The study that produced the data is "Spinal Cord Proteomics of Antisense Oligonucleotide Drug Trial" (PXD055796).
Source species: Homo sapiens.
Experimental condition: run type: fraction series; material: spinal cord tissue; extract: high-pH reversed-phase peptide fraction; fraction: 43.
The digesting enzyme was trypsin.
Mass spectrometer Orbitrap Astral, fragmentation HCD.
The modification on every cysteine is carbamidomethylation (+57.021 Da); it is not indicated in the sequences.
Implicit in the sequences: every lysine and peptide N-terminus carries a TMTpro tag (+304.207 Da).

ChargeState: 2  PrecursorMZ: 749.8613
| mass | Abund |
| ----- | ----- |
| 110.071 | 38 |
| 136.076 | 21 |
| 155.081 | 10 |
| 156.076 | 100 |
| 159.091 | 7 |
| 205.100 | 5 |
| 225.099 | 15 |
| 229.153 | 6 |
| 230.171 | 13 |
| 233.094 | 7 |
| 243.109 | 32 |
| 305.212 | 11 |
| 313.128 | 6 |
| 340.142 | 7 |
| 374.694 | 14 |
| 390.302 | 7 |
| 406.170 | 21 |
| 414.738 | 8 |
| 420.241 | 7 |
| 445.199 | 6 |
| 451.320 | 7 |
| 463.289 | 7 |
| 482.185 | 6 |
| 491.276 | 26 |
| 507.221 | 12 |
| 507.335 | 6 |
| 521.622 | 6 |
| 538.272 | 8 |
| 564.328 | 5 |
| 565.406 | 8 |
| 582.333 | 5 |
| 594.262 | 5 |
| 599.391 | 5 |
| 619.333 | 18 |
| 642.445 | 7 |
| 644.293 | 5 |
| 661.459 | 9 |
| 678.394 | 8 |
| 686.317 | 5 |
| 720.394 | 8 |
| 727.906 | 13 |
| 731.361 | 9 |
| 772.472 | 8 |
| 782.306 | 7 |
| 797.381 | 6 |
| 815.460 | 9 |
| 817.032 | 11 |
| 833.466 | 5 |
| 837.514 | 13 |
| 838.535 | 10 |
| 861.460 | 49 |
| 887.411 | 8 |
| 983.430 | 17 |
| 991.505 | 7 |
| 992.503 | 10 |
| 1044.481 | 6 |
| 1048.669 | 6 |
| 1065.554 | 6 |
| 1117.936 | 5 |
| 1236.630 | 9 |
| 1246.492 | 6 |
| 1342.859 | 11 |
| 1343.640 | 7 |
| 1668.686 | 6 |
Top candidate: ADQELMTYSH
Confidence: 0.99
Alternatives: n/a
Modifications: only the fixed ones
Molecular formula: C58[13C]7H100N14[15N]2O22S
Monoisotopic mass: 1497.7094 Da
Backbone bonds with an ion: 7 of 9
Protein match: Guanine nucleotide-binding protein G(I)/G(S)/G(T) subunit beta-1 (GNB1, P62873)
Protein positions: 257-266
Taxon: Homo sapiens
Cleavage: one end was not made by the enzyme
Assignments:
imm. H: 110.071
imm. Y: 136.076
y1: 156.076
int. MT-CO: 205.100
y2-H2O: 225.099
int. MT: 233.094
y2: 243.109
tag ion: 305.212
y3: 406.170
b2: 491.276
y4: 507.221
b3: 619.333
a5: 833.466
b5: 861.460
b6: 992.503
b9: 1343.640